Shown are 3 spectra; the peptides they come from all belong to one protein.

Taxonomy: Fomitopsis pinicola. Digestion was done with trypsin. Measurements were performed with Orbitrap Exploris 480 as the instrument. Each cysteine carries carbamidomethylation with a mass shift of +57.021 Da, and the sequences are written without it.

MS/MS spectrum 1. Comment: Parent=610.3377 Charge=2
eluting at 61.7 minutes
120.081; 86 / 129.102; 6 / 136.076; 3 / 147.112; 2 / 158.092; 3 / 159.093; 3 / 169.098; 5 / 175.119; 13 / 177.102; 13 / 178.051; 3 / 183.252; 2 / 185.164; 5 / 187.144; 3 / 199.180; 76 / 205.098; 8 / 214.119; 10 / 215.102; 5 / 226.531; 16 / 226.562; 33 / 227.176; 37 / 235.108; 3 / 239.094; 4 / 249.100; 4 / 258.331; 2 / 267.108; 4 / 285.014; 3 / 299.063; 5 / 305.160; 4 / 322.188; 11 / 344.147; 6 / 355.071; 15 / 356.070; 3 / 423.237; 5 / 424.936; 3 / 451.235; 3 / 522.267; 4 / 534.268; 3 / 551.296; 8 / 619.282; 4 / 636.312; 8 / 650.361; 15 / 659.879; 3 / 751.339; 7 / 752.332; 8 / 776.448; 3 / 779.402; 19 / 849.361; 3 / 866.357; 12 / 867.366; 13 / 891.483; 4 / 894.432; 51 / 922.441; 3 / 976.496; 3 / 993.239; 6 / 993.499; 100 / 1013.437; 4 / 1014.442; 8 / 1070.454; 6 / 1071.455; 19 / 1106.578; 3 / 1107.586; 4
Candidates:
1) LIVDEVQTFR, 99%
Peaks accounted for:
* 175.119 = y1+
* 322.188 = y2+
* 423.237 = y3+
* 551.296 = y4+
* 650.361 = y5+
* 779.402 = y6+
* 894.432 = y7+
* 993.499 = y8+
* 1106.578 = y9+
* 227.176 = b2+
* 158.092 = y1-NH3+
* 305.160 = y2-NH3+
* 534.268 = y4-NH3+
* 199.180 = a2+
* 215.102 = internal VD
* 344.147 = internal VDE
* 120.081 = imm F
* 1107.586 = y9+ M+1
Further peaks fit a co-eluting peptide: FGFDDNAEFR (2+, m/z 609.26): b2+ 205.098, y4+ 522.267, y5+ 636.312, y6+ 751.339, y8+ 1013.437, y9+ 1070.454

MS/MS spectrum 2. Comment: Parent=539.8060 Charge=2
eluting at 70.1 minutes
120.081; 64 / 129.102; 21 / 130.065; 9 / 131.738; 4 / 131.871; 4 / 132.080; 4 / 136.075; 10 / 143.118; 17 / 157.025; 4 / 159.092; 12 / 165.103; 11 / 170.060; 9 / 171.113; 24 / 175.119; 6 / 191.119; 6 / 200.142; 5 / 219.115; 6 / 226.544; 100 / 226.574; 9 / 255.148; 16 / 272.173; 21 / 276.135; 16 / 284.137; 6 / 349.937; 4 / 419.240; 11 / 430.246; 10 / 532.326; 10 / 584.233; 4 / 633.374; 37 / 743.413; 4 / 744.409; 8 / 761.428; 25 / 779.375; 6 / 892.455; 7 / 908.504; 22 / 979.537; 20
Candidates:
1) VAFQTLFPR, 99%
Peaks accounted for:
* 175.119 = y1+
* 272.173 = y2+
* 419.240 = y3+
* 532.326 = y4+
* 633.374 = y5+
* 761.428 = y6+
* 908.504 = y7+
* 979.537 = y8+
* 171.113 = b2+
* 255.148 = y2-NH3+
* 743.413 = y6-H2O+
* 744.409 = y6-NH3+
* 143.118 = a2+
* 191.119 = internal AF-CO
* 219.115 = internal AF
* 276.135 = internal FQ
* 120.081 = imm F

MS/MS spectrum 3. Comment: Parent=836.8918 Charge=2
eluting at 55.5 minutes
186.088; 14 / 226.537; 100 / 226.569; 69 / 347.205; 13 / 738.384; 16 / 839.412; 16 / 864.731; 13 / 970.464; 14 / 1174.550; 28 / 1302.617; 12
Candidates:
1) NAANQGFMTEYVATR, 99%
Peaks accounted for:
* 347.205 = y3+
* 738.384 = y6+
* 839.412 = y7+
* 970.464 = y8+
* 1174.550 = y10+
* 1302.617 = y11+
* 186.088 = b2+

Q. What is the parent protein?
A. Protein kinase domain-containing protein (FOMPIDRAFT_1024553, S8E5T7, Fomitopsis schrenkii).

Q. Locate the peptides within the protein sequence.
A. NAANQGFMTEYVATR (184-198), VAFQTLFPR (280-288), LIVDEVQTFR (352-361).

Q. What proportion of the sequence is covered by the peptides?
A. 8%, that is 34 of 438 residues.